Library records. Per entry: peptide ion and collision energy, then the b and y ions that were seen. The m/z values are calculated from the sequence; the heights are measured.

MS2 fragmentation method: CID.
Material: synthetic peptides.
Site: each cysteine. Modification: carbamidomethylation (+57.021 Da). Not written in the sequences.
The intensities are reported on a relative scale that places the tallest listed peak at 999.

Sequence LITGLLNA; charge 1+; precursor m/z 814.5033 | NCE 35
385.2445: 260 = b4
430.2660: 20 = y4
487.2875: 60 = y5
498.3286: 719 = b5
588.3351: 629 = y6
611.4127: 999 = b6
701.4192: 20 = y7
725.4556: 539 = b7

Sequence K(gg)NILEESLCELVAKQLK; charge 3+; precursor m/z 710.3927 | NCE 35
260.1969: 40 = y2
294.1974: 20 = y5 2+
343.7316: 20 = y6 2+
356.7030: 30 = b5 2+
357.1881: 80 = b2
388.2554: 70 = y3
400.2737: 60 = y7 2+
464.7949: 40 = y8 2+
470.2722: 210 = b3
516.3504: 170 = y4
521.2824: 60 = b8 2+
544.8102: 80 = y9 2+
583.3562: 100 = b4
587.3875: 290 = y5
601.3523: 120 = y10 2+
644.8683: 120 = y11 2+
665.8190: 40 = b10 2+
686.4559: 529 = y6
722.3610: 20 = b11 2+
771.8953: 40 = b12 2+
773.9109: 390 = y13 2+
799.5400: 160 = y7
807.4138: 10 = b13 2+
830.4529: 999 = y14 2+
841.4414: 60 = b6
871.4613: 50 = b14 2+
886.9949: 609 = y15 2+
928.4734: 200 = b7
935.4906: 150 = b15 2+
944.0164: 829 = y16 2+
992.0326: 140 = b16 2+
1041.5575: 70 = b8
1088.6133: 140 = y9
1201.5881: 30 = b9
1288.7294: 20 = y11
1330.6307: 40 = b10
1443.7148: 10 = b11
1542.7832: 10 = b12

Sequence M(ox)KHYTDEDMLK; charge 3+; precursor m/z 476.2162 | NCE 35
147.1128: 200 = y1
207.1019: 57 = b3 2+
260.1969: 143 = y2
276.1376: 200 = b2
288.6336: 114 = b4 2+
318.1571: 29 = y5 2+
339.1574: 428 = b5 2+
391.2374: 828 = y3
396.6709: 400 = b6 2+
413.1966: 371 = b3
426.1944: 228 = y7 2+
461.1922: 171 = b7 2+
506.2643: 314 = y4
507.7260: 285 = y8 2+
518.7056: 828 = b8 2+
576.2599: 657 = b4
584.2259: 685 = b9 2+
635.3069: 599 = y5
640.3030: 400 = y10 2+
677.3076: 143 = b5
750.3339: 999 = y6
851.3815: 457 = y7
1014.4448: 86 = y8
1036.4041: 29 = b8

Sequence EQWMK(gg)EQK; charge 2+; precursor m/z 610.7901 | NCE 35
258.1085: 340 = b2
275.1714: 240 = y2
389.1998: 30 = y5 2+
404.2140: 410 = y3
409.1867: 40 = b5 2+
444.1878: 160 = b3
473.7080: 130 = b6 2+
482.2395: 729 = y6 2+
537.7373: 170 = b7 2+
546.2687: 160 = y7 2+
575.2283: 270 = b4
646.3519: 959 = y4
777.3923: 799 = y5
817.3661: 100 = b5
946.4088: 220 = b6
963.4717: 999 = y6
1074.4673: 150 = b7

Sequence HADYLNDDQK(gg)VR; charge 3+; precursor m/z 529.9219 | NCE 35
175.1190: 220 = y1
209.1033: 80 = b2
244.1004: 80 = b4 2+
258.6663: 80 = y3 2+
274.1874: 539 = y2
300.6425: 110 = b5 2+
322.6956: 140 = y4 2+
324.1302: 120 = b3
357.6639: 90 = b6 2+
380.2090: 240 = y5 2+
415.1774: 300 = b7 2+
437.7225: 430 = y6 2+
472.6909: 579 = b8 2+
487.1936: 719 = b4
494.7440: 270 = y7 2+
516.3253: 769 = y3
551.2860: 90 = y8 2+
600.2776: 999 = b5
632.8177: 140 = y9 2+
644.3839: 430 = y4
657.7891: 300 = b10 2+
690.3311: 250 = y10 2+
707.3233: 110 = b11 2+
714.3206: 330 = b6
725.8497: 160 = y11 2+
759.4108: 310 = y5
829.3475: 230 = b7
874.4377: 240 = y6
944.3745: 220 = b8
988.4807: 60 = y7
1072.4330: 50 = b9

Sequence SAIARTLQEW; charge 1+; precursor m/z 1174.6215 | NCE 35
343.1976: 30 = b4
499.2987: 166 = b5
600.3464: 61 = b6
676.3301: 15 = y5
713.4304: 45 = b7
832.4312: 45 = y6
841.4890: 227 = b8
903.4683: 76 = y7
970.5316: 999 = b9
1016.5524: 45 = y8

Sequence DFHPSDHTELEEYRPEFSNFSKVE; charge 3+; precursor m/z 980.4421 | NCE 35
375.2238: 10 = y3
400.1616: 130 = b3
462.2558: 20 = y4
584.2463: 10 = b5
590.2569: 10 = b10 2+
699.2733: 50 = b6
719.2995: 20 = b12 2+
723.3672: 10 = y6
751.8674: 70 = y12 2+
800.8312: 20 = b13 2+
810.3992: 30 = y7
816.3887: 40 = y13 2+
836.3322: 20 = b7
878.8817: 100 = b14 2+
880.9099: 10 = y14 2+
927.4081: 20 = b15 2+
937.3799: 70 = b8
957.4677: 40 = y8
991.9294: 30 = b16 2+
1052.4971: 40 = y17 2+
1065.4636: 50 = b17 2+
1066.4225: 50 = b9
1108.9796: 50 = b18 2+
1121.0266: 160 = y18 2+
1166.0011: 100 = b19 2+
1178.5400: 30 = y19 2+
1179.5065: 40 = b10
1183.5630: 50 = y10
1222.0560: 70 = y20 2+
1239.5353: 180 = b20 2+
1270.5824: 999 = y21 2+
1283.0513: 210 = b21 2+
1308.5491: 20 = b11
1339.1119: 30 = y22 2+
1339.6641: 40 = y11
1347.0988: 50 = b22 2+
1437.5917: 30 = b12

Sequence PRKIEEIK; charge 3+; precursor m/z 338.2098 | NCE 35
147.1128: 160 = y1
191.6317: 50 = b3 2+
195.1234: 20 = y3 2+
248.1737: 190 = b4 2+
254.1611: 100 = b2
260.1969: 679 = y2
312.6950: 130 = b5 2+
316.1867: 80 = y5 2+
377.2163: 999 = b6 2+
380.2342: 30 = y6 2+
382.2561: 160 = b3
389.2395: 60 = y3
433.7584: 749 = b7 2+
458.2847: 40 = y7 2+
495.3402: 40 = b4
518.2820: 150 = y4
624.3828: 30 = b5
631.3661: 20 = y5
753.4254: 10 = b6